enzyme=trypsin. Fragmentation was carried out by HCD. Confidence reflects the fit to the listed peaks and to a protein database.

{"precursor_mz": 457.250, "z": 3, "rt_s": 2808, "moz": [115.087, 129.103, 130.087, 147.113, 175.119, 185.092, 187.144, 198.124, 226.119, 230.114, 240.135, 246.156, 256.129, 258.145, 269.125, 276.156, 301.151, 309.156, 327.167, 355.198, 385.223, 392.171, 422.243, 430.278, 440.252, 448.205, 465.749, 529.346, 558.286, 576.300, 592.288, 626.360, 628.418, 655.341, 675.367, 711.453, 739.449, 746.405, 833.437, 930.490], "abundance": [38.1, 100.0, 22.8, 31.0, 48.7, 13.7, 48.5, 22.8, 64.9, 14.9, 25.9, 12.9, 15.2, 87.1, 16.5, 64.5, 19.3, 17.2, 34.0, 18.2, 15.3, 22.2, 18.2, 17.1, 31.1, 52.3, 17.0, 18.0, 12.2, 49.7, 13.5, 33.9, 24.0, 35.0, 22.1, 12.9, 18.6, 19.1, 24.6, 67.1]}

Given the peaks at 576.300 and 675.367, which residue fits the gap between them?
Subtraction gives 99.067, which matches the residue mass of valine (V) (99.068).

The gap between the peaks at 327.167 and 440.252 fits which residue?
The gap comes to 113.085. The residue that fits is leucine or isoleucine (L/I), residue mass 113.084.

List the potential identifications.
PQTLPSAVKGDEK, probability 99%

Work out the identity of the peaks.
129.103 -> y1-18, 258.145 -> y2-18, 930.490 -> y9, 226.119 -> b2, 276.156 -> y2, 448.205 -> y4, 576.300 -> y5, 327.167 -> b3, 440.252 -> b4, 147.113 -> y1, 833.437 -> y8, 130.087 -> y1-17, 198.124 -> a2, 675.367 -> y6, 301.151 -> int. KGD, 746.405 -> y7, 422.243 -> b4-18, 355.198 -> int. PSAV, 309.156 -> b3-18, 465.749 -> y9(2+), 256.129 -> int. PSA, 230.114 -> int. QT, 185.092 -> int. PS, 558.286 -> y5-18

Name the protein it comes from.
Nuclear inhibitor of protein phosphatase 1 (PPP1R8, Q12972), residues 130 to 142.

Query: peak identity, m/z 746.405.
m/z 746.405 is identified as y7, representing the last 7 residues (AVKGDEK), charge 1+.

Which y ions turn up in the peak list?
y1, y2, y4, y5, y6, y7, y8 and y9.